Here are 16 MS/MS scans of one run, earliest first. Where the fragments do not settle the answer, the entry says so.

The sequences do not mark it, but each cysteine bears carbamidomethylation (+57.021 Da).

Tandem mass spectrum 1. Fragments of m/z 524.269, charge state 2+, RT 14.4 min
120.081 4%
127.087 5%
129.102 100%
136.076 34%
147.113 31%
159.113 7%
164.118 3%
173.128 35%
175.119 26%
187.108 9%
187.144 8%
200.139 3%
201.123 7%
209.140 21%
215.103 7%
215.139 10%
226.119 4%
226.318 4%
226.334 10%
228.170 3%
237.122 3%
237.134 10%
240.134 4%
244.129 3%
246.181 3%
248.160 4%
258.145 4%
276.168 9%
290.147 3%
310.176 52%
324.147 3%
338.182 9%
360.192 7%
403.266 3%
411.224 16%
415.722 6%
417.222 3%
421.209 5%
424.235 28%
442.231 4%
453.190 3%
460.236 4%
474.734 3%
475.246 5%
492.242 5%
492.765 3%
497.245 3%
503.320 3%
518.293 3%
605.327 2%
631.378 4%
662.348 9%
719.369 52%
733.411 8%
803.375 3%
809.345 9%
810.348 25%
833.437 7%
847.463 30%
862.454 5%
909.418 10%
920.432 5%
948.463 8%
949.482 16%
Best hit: VDSDIDKQK
Estimated confidence: fairly high
PTMs: none
Calculated mass: 1046.5244 Da
Explained intensity: 25%
Neutral mass: 1046.523 Da
Labelled peaks: y1-18 129.10, y1 147.11, a2 187.11, b2 215.10, y2-17 258.15, y3 403.27, y7^2 417.22, y8^2 474.73, y4 518.29, y5 631.38, y7 833.44, y8 948.46
Likely interfering peptide: VSETEVKEK/2 at m/z 524.78, with y4 503.32, y6 733.41, y7 862.45, y8 949.48

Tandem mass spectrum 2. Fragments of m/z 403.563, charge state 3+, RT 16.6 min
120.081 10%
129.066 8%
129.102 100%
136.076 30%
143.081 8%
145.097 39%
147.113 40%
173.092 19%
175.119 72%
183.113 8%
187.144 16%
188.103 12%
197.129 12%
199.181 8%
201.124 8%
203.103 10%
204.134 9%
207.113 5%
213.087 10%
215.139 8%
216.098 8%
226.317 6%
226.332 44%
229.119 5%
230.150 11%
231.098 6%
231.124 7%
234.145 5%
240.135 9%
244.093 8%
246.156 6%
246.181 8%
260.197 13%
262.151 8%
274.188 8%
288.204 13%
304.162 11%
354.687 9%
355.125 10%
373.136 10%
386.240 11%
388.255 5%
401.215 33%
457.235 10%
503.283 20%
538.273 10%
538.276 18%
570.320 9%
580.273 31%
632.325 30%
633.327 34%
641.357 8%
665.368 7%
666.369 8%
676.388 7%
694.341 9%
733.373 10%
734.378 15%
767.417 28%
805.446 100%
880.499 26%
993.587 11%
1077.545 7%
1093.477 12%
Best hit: NTLITKHPER
Estimated confidence: high
PTMs: none
Calculated mass: 1207.6673 Da
Explained intensity: 20%
Neutral mass: 1207.667 Da
Labelled peaks: y1 175.12, a2 188.10, b2 216.10, y2 304.16, y3 401.22, y4 538.27, y5 666.37, y6 767.42, y7 880.50, y8 993.59
Likely interfering peptide: ATEDQLK/2 at m/z 402.71, with y1 147.11, b2 173.09, y2 260.20, y3 388.26, y4 503.28, y5 632.33, y6 733.37

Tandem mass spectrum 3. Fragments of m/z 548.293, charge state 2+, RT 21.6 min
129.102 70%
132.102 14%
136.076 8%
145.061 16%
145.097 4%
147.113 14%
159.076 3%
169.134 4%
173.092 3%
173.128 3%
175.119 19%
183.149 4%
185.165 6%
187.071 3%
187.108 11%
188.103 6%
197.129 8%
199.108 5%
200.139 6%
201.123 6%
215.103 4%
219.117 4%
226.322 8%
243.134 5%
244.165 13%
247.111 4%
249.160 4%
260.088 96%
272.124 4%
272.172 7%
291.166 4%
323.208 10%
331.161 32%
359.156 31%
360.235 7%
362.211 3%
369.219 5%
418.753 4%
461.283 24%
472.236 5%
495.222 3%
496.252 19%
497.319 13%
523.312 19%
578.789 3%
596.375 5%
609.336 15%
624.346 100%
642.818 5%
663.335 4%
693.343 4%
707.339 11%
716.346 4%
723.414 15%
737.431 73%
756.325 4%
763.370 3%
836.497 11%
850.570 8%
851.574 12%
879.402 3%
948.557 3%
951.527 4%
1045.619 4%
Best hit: SGDVIYTGRK
Estimated confidence: high
PTMs: none
Calculated mass: 1094.5720 Da
Explained intensity: 63%
Neutral mass: 1094.571 Da
Labelled peaks: y1-18 129.10, immonium Y 136.08, b2 145.06, y1 147.11, int. TG 159.08, int. DV-28 187.11, int. DV 215.10, b3 260.09, int. GDV 272.12, a4 331.16, b4 359.16, y3 360.24, y6^2 369.22, y7^2 418.75, y4 461.28, b5 472.24, y5 624.35, y6 737.43, y7 836.50, y8 951.53
Likely interfering peptide: LSAKPVPPKPEPKPR/3 at m/z 547.67, with y1 175.12, b2 201.12, y2 272.17, y4 497.32, b6 596.38, y6 723.41, y8 948.56, y9 1045.62

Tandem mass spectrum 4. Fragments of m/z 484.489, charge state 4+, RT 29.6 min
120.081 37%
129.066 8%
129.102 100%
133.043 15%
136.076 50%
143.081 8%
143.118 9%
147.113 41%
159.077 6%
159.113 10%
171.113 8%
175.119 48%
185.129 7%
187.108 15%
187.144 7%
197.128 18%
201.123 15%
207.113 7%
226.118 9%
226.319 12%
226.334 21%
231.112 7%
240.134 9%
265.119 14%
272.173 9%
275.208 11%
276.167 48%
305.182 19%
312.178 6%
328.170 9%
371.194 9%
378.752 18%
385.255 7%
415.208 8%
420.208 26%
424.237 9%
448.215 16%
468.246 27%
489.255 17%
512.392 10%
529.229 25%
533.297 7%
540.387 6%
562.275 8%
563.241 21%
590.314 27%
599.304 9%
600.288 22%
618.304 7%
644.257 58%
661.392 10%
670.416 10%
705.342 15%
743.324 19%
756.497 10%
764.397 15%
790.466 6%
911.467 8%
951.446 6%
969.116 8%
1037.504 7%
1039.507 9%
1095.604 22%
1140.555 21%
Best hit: EVAHGLQQHGTLTDGDTR
Estimated confidence: low
Neutral mass: 1933.927 Da
Labelled peaks: y1 175.12, a2 201.12, y2 276.17, y4 448.22, y5 563.24, b10-18 1039.51, b11-18 1140.56

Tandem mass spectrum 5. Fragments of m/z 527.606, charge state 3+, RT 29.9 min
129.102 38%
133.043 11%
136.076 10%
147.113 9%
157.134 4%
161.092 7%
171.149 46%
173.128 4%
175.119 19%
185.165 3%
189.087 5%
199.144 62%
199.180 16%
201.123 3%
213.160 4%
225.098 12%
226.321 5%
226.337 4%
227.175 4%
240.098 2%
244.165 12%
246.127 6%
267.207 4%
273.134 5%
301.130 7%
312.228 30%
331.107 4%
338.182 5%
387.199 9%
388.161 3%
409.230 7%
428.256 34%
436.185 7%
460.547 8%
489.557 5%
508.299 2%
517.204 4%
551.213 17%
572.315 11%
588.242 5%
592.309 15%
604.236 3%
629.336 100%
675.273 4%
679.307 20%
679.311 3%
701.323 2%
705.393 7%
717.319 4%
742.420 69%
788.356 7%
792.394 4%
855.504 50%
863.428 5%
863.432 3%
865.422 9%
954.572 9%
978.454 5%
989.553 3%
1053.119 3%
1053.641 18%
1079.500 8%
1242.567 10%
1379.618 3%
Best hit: GTESKVEAAAEVPHR
Estimated confidence: low
Neutral mass: 1579.796 Da
Labelled peaks: y1 175.12, y3 409.23, y4 508.30
Likely interfering peptide: VVLIGGKPDR/2 at m/z 527.32, with b2 199.14, b3 312.23, y3 387.20, y5 572.32, y6 629.34, y7 742.42, y8 855.50, y9 954.57

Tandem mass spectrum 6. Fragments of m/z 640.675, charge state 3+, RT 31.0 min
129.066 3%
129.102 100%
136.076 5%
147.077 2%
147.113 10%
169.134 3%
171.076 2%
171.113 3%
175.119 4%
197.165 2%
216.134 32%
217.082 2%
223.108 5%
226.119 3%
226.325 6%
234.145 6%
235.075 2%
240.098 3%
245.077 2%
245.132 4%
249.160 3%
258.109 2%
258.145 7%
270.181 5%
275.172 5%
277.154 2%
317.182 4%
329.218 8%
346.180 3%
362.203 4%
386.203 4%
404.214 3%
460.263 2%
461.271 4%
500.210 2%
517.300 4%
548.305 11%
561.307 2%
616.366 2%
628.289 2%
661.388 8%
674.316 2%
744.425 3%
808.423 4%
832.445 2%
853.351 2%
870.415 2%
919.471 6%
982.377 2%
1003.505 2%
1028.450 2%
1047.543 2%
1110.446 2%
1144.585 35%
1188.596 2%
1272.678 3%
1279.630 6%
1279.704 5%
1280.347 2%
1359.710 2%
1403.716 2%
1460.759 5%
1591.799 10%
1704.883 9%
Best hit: SKLMTSKPQSSEVLEQK
Estimated confidence: high
PTMs: none
Calculated mass: 1919.0034 Da
Explained intensity: 66%
Neutral mass: 1919.003 Da
Labelled peaks: y1-18 129.10, y1 147.11, b2 216.13, y2-17 258.15, y2 275.17, int. TSK 317.18, b3 329.22, int. LMT 346.18, y3-18 386.20, y3 404.21, b4 460.26, y4 517.30, b5 561.31, y5 616.37, y7 832.45, y8 919.47, y10 1144.59, y11 1272.68, y12 1359.71, b13 1403.72, y13 1460.76, y14 1591.80, y15 1704.88

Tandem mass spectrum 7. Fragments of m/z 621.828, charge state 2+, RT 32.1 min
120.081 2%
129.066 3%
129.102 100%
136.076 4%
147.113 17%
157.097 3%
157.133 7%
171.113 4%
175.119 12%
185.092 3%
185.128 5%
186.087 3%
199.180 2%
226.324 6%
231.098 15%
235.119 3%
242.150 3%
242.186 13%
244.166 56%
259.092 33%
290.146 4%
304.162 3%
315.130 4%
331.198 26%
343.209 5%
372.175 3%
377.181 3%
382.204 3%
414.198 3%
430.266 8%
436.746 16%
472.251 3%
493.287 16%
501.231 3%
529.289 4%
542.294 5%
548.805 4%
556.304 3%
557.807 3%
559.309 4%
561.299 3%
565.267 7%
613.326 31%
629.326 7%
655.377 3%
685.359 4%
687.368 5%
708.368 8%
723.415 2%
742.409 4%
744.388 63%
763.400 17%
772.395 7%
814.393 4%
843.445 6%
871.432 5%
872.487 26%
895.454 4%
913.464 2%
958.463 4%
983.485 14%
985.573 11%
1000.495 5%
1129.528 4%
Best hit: ASLQASAAAPEAR
Estimated confidence: medium
Neutral mass: 1241.641 Da
Labelled peaks: y1 175.12, a3 244.17, y4 472.25, b7 629.33, y7 685.36, y8 772.40
Likely interfering peptide: IGNSYFKEER/2 at m/z 621.81, with b2 171.11, y2 304.16, y4 561.30, y5 708.37, y6 871.43, y7 958.46, y9 1129.53

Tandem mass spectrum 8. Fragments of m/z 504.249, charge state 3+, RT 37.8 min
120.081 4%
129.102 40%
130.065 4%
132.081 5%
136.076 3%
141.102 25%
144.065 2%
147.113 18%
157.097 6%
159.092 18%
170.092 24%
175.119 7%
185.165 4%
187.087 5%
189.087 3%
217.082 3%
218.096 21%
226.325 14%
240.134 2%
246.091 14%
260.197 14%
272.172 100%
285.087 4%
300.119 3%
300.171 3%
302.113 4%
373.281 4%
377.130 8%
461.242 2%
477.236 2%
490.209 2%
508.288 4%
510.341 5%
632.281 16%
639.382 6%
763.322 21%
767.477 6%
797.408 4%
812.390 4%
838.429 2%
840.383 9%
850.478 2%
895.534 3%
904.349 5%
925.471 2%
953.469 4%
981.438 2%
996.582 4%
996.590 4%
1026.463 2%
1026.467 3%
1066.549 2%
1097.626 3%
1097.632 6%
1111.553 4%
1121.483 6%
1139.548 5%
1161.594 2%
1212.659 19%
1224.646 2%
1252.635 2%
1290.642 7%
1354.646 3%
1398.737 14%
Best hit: GVEAARDNM[Oxidation]FSGLK
Estimated confidence: fairly high
PTMs: oxidation on M9
Calculated mass: 1509.7246 Da
Explained intensity: 18%
Neutral mass: 1509.725 Da
Labelled peaks: immonium F 120.08, a2 129.10, y1 147.11, b2 157.10, y2 260.20, y7 812.39, y11-64 1161.59, y12-64 1290.64, y12 1354.65
Likely interfering peptide: IWDTTQKEHILK/3 at m/z 504.61, with b2 300.17, y3 373.28, y4 510.34, y5 639.38, y6 767.48, y7 895.53, y8 996.58, y9 1097.63, b9 1139.55, y10 1212.66, b10 1252.64, y11 1398.74

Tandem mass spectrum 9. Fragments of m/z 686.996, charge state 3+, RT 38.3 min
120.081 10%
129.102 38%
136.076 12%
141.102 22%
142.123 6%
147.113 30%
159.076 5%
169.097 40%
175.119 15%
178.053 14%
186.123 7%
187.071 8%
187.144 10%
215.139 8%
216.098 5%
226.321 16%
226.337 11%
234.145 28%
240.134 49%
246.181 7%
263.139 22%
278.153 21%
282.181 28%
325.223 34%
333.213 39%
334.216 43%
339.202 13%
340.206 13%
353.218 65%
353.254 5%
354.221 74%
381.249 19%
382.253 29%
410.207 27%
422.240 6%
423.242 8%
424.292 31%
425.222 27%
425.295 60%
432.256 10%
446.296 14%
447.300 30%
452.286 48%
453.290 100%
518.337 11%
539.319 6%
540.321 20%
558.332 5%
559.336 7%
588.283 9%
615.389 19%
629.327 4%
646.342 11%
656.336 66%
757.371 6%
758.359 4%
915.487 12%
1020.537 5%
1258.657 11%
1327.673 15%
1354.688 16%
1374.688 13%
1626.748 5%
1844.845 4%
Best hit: LTNSQGDGEHFVQPSSEVK
Estimated confidence: fairly high
PTMs: none
Calculated mass: 2057.9654 Da
Explained intensity: 10%
Neutral mass: 2057.966 Da
Labelled peaks: immonium F 120.08, y1-18 129.10, y1 147.11, a2 187.14, b2 215.14, y2 246.18, y6 646.34, y7-17 757.37, y14^2 758.36, y9 1020.54, y15-17 1626.75, y17 1844.85

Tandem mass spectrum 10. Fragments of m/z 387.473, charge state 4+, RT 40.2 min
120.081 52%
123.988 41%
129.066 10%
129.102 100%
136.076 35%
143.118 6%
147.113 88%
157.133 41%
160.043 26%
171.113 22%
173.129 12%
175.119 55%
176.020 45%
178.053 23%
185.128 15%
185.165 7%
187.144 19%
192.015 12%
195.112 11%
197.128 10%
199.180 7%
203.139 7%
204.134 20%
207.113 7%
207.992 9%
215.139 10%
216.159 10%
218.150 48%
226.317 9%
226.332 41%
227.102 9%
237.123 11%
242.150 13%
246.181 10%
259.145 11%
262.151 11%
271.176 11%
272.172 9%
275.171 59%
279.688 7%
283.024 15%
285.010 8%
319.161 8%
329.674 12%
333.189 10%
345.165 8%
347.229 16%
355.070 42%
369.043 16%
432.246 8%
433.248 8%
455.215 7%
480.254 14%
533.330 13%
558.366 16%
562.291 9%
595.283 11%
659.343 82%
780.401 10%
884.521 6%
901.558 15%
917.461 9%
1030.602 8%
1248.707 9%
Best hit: NALGAVHHTISVTVK
Estimated confidence: fairly high
PTMs: none
Calculated mass: 1545.8627 Da
Explained intensity: 20%
Neutral mass: 1545.863 Da
Labelled peaks: y1-18 129.10, y1 147.11, y4-17^2 215.14, y2 246.18, a3 271.18, y3 347.23, y5 533.33, y8 884.52, y12 1248.71
Likely interfering peptide: ALLNNSHYYHLAHGKDFASR/6 at m/z 386.53, with y1 175.12, b2 185.13, y2 262.15, y3 333.19, y4 480.25, y5 595.28, y7 780.40, y8 917.46

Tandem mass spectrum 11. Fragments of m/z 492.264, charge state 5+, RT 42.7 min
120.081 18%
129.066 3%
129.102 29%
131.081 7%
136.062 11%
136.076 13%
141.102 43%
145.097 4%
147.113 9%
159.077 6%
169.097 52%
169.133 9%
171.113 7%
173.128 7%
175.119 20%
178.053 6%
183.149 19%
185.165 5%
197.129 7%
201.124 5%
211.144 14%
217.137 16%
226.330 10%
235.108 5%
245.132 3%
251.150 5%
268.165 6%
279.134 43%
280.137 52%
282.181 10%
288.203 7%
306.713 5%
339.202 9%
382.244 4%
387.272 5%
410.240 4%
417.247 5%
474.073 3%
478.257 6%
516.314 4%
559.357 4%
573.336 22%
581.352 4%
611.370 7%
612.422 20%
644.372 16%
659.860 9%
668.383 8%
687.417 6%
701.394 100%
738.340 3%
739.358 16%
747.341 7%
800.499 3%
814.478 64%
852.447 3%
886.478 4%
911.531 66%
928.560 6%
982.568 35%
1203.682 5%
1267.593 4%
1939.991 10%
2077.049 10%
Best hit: APVLHFYVRPSGHEGAASGHVLR
Estimated confidence: fairly high
PTMs: none
Calculated mass: 2456.2825 Da
Explained intensity: 21%
Neutral mass: 2456.284 Da
Labelled peaks: immonium F 120.08, immonium Y 136.08, a2 141.10, b2 169.10, y1 175.12, b3 268.17, y2 288.20, y3 387.27, y5 581.35, y6 668.38, y18 1939.99, y19 2077.05

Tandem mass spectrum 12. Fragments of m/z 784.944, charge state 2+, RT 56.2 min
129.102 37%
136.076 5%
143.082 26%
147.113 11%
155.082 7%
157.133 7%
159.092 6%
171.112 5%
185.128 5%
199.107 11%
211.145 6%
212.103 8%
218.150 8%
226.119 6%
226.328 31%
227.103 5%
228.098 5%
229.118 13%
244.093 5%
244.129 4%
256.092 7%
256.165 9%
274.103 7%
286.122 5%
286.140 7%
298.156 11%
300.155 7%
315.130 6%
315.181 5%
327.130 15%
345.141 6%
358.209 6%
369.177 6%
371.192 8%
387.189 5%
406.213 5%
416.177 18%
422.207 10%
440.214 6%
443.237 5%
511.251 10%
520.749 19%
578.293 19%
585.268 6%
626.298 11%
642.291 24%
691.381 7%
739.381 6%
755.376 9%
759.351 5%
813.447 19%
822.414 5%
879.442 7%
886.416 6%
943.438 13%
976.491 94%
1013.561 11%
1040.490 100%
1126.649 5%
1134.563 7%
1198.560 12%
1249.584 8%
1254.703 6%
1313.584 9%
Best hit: WKQLSLPLQEAQK
Estimated confidence: fairly high
PTMs: none
Calculated mass: 1567.8722 Da
Explained intensity: 15%
Neutral mass: 1567.873 Da
Labelled peaks: y1-18 129.10, y1 147.11, immonium W 159.09, b2-17 298.16, b2 315.18, b3 443.24, y7 813.45, y9 1013.56, y10 1126.65, y11 1254.70

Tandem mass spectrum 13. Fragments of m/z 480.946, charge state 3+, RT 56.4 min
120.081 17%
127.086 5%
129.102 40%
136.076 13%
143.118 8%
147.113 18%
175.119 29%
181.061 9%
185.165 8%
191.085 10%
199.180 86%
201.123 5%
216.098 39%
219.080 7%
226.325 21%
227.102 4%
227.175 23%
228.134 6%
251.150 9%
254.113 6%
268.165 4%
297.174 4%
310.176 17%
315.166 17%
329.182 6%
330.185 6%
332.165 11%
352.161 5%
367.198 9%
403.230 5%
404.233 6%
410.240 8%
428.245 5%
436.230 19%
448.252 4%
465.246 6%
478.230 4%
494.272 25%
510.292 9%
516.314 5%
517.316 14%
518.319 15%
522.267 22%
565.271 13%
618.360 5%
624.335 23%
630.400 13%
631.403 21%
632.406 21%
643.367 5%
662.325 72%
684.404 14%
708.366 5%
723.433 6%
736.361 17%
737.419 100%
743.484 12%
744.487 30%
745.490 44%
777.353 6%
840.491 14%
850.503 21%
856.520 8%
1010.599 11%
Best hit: M[Oxidation]ALVGLGVSHSILK
Estimated confidence: fairly high
PTMs: oxidation on M1
Calculated mass: 1439.8170 Da
Explained intensity: 12%
Neutral mass: 1439.816 Da
Labelled peaks: y1-18 129.10, y1 147.11, a2 191.09, b2 219.08, b3-64 268.17, b3 332.17, y6 684.40, y8 840.49, y10 1010.60

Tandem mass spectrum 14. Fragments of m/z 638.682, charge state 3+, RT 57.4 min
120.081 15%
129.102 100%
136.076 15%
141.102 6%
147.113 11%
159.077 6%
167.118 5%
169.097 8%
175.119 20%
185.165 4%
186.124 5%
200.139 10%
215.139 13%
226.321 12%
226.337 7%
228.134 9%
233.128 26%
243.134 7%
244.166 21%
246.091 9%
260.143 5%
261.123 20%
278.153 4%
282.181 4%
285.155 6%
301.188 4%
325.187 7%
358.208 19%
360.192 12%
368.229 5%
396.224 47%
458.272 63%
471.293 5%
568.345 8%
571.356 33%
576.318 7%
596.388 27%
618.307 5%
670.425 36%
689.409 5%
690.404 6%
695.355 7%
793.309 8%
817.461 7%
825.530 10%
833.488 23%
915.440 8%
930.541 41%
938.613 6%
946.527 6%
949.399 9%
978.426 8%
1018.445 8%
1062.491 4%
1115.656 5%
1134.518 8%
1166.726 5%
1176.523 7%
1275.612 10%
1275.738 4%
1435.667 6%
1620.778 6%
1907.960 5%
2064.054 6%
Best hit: IEDNFEDIITKPPVRK
Estimated confidence: fairly high
PTMs: none
Calculated mass: 1913.0258 Da
Explained intensity: 23%
Neutral mass: 1913.024 Da
Labelled peaks: immonium F 120.08, y1-18 129.10, y1 147.11, a2 215.14, b2 243.13, y5 596.39, y7 825.53, y8 938.61, y10 1166.73

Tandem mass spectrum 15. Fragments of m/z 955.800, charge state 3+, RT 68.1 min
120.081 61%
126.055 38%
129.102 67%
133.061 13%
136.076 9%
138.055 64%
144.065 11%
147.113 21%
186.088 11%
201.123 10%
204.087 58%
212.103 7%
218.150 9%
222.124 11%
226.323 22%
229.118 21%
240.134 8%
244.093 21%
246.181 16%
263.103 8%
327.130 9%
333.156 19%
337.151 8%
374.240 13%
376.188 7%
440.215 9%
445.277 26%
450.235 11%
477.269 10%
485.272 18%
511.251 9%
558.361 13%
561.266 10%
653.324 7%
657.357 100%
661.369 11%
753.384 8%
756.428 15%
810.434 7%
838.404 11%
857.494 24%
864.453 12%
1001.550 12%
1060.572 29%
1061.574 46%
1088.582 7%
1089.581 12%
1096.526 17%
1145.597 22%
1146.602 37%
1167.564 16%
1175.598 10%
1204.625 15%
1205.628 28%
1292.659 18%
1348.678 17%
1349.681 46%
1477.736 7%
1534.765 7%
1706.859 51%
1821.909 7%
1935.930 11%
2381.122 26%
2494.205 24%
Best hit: DQKLSELDDRADALQAGASQFETSAAK
Estimated confidence: fairly high
PTMs: none
Calculated mass: 2864.3788 Da
Explained intensity: 25%
Neutral mass: 2864.378 Da
Labelled peaks: immonium F 120.08, y1-18 129.10, y1 147.11, y2-17 201.12, y2 218.15, b2 244.09, y5 477.27, b4 485.27, y10-18^2 511.25, y7 753.38, y11 1096.53, y12 1167.56, y18 1821.91, y23 2381.12, y24 2494.21

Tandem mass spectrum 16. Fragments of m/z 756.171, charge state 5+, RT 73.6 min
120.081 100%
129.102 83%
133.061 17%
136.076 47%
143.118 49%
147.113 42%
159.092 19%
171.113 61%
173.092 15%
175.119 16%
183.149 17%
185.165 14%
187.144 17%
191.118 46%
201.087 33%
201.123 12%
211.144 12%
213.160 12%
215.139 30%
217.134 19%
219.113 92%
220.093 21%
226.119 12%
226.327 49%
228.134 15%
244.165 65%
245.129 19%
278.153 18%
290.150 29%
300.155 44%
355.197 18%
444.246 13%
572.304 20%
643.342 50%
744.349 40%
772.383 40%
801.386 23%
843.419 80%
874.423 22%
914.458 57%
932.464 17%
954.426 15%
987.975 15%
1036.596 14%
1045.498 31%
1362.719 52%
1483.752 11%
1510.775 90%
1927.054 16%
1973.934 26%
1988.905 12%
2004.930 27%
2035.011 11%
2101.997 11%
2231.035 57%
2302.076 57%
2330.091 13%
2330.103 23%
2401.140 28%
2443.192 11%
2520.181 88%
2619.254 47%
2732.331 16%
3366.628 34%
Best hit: FAAPVQPEEERRPYPHDEELEVLMAAEAQAEPK
Estimated confidence: fairly high
PTMs: none
Calculated mass: 3775.8152 Da
Explained intensity: 50%
Neutral mass: 3775.819 Da
Labelled peaks: immonium F 120.08, y1-18 129.10, immonium Y 136.08, y1 147.11, int. AE-28 173.09, int. VL-28 185.17, a2 191.12, int. AE 201.09, int. VL 213.16, b2 219.11, int. QP 226.12, int. VQ 228.13, y2 244.17, b3 290.15, y3-18 355.20, y4 444.25, y5 572.30, y6 643.34, y7 772.38, y8 843.42, y9 914.46, y10 1045.50, b21 2520.18, b22 2619.25, b23 2732.33

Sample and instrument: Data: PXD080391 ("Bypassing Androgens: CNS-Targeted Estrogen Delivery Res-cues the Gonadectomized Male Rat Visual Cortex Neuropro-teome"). The sample analysed here came from Rattus norvegicus. Recorded for this sample: strain: Brown Norway; material: visual cortex; treatment: orchiectomy. Digestion protease: trypsin. Instrument of acquisition: Orbitrap Exploris 480.